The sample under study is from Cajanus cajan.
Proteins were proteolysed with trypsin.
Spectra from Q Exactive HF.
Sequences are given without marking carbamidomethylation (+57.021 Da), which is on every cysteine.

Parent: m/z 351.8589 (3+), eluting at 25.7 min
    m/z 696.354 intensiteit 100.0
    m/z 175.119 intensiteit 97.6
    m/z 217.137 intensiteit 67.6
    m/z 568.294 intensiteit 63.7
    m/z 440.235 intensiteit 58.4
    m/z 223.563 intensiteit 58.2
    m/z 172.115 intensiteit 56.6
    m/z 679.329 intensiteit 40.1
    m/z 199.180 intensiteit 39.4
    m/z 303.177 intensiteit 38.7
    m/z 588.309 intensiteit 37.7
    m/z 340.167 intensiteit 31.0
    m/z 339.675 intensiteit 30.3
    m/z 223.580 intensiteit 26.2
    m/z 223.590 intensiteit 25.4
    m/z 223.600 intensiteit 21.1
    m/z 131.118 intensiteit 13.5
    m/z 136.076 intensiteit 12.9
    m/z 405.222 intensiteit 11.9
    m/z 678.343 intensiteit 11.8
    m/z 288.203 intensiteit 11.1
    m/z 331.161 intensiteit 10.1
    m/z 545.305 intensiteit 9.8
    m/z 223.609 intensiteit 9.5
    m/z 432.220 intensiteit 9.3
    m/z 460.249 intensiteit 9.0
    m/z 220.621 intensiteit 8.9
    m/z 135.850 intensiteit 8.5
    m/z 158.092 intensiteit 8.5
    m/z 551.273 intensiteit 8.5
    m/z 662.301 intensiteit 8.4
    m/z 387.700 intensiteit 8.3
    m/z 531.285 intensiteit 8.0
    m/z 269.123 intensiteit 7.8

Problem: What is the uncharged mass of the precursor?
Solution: It is 1052.555 Da, since (m/z − 1.00728) × 3 gives that value.

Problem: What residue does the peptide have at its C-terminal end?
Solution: R = arginine.

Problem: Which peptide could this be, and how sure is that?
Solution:
#1 MLIQQHQR | very strong, 99%

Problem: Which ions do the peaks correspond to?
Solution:
m/z 158.092: y1-NH3
m/z 175.119: y1
m/z 217.137: a2
m/z 220.621: y3^2
m/z 303.177: y2
m/z 340.167: y5-NH3^2
m/z 405.222: y6^2
m/z 440.235: y3
m/z 551.273: y4-NH3
m/z 568.294: y4
m/z 679.329: y5-NH3
m/z 696.354: y5

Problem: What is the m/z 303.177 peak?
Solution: It is y2 at m/z 303.177: the last 2 residues (QR), charge 1+.